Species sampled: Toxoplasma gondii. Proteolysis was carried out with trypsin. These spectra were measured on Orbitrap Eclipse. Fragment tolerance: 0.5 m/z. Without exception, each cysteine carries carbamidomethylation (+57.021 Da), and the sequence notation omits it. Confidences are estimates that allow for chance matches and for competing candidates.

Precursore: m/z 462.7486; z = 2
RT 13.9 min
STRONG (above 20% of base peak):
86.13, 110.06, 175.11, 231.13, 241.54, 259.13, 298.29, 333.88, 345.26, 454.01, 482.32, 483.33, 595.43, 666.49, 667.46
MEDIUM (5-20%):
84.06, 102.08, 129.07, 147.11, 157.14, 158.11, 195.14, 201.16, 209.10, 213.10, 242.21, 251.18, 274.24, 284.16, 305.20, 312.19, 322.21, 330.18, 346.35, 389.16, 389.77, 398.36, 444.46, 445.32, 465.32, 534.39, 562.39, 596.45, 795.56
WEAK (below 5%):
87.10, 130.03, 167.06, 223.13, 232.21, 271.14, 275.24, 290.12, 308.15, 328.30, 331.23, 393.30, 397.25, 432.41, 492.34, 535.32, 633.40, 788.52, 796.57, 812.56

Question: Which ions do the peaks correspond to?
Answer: immonium L/I = 86.13; a1 = 102.08; immonium H = 110.06; y1-H2O = 157.14; y1 = 175.11; a2 = 231.13; y4 2+ = 241.54; b2 = 259.13; y2 = 274.24; y5 2+ = 298.29; b3-H2O = 312.19; y3-NH3 = 328.30; b3 = 330.18; y6 2+ = 333.88; y3 = 345.26; y7 2+ = 398.36; p-H2O 2+ = 454.01; y4-NH3 = 465.32; y4 = 482.32; y4 isotope = 483.33; b5-H2O = 562.39; y5 = 595.43; y5 isotope = 596.45; b6-H2O = 633.40; y6 = 666.49; y6 isotope = 667.46; y7 = 795.56; y7 isotope = 796.57

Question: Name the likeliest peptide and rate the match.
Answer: EEALHAVR
Reliability: 99%
Close rivals: none close

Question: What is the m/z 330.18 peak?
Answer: It is b3 at m/z 330.18: the first 3 residues (EEA), charge 1+.

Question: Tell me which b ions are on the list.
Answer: b2 and b3.